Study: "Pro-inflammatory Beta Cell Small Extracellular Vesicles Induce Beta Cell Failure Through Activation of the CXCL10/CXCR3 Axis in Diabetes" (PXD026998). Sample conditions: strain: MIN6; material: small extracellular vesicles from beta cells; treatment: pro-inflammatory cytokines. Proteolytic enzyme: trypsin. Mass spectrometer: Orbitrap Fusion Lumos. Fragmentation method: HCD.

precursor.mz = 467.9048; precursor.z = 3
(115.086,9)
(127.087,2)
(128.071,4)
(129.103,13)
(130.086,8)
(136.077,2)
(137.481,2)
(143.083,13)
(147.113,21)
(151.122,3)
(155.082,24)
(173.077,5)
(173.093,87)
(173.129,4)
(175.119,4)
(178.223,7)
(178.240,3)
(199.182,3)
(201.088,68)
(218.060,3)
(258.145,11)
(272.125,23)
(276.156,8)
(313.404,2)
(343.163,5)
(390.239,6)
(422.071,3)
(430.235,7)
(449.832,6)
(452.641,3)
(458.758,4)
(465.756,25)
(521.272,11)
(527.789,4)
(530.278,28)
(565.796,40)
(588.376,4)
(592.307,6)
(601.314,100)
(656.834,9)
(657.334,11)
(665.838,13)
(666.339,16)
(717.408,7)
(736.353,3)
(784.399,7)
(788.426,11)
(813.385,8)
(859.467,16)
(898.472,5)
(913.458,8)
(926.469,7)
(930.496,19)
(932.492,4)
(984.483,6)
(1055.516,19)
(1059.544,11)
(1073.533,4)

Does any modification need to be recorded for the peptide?
Nope.

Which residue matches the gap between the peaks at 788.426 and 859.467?
The two peaks differ by 71.041; this matches alanine (A), residue mass 71.037.

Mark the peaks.
147.11	y1 +K
276.16	y2 +E
788.43	y6
859.47	y7 +A
430.24	y7++
930.50	y8 +A
465.76	y8++
1059.54	y9 +E
530.28	y9++
565.80	y10++ +A
601.31	y11++ +A
665.84	y12++ +E
201.09	b2 +AE
272.13	b3 +A
343.16	b4 +A
129.10	y1-H2O
130.09	y1-NH3
258.15	y2-H2O
521.27	y9-H2O++
592.31	y11-H2O++
656.83	y12-H2O++
173.09	a2
115.09	int. AA-CO
143.08	int. AA
657.33	y12-H2O++ 13C
666.34	y12++ 13C

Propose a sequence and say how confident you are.
AEAAEAANRELEK, probability 99%

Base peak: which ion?
Ion y11++ is the peak at m/z 601.314: the last 11 residues (AAEAANRELEK), charge 2+.